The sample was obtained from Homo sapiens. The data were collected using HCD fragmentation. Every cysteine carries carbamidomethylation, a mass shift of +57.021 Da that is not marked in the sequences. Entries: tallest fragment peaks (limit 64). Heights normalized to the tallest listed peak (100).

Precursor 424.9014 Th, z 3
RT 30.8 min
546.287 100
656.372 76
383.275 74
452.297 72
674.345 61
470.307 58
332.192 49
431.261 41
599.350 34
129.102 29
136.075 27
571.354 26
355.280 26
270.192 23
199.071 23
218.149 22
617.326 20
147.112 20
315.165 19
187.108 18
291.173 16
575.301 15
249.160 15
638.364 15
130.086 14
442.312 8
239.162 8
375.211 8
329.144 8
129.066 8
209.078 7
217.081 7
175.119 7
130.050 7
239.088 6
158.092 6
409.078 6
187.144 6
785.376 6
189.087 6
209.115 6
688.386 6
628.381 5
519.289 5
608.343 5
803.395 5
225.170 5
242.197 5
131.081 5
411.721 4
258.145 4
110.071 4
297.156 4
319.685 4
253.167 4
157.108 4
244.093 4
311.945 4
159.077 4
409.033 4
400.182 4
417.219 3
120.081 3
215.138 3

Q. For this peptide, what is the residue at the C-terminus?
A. Lysine, i.e. K.

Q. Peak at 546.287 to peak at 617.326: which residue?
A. Gap 71.039: alanine (A), residue mass 71.037.

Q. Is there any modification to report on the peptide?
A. None.

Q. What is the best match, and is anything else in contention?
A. RLLSEGADVNAK (99%)

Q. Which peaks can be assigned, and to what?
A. 129.066 internal-GA, 129.102 y1-18, 130.086 y1-17, 147.112 y1, 189.087 internal-SE-28, 199.071 internal-SE-18, 217.081 internal-SE, 218.149 y2, 242.197 a2, 244.093 internal-GAD, 253.167 b2-17, 270.192 b2, 291.173 b5-18^2, 315.165 y3-17, 319.685 b6-18^2, 329.144 internal-DVN, 332.192 y3, 355.280 a3, 383.275 b3, 400.182 internal-ADVN, 431.261 y4, 442.312 a4, 452.297 b4-18, 470.307 b4, 546.287 y5, 571.354 a5, 599.350 b5, 617.326 y6, 638.364 b6-18, 656.372 b6, 674.345 y7, 785.376 y8-18, 803.395 y8

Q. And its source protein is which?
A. Mitochondrial disaggregase (CLPB, Q9H078), residues 152 to 163.

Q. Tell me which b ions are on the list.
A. b2, b3, b4, b5 and b6.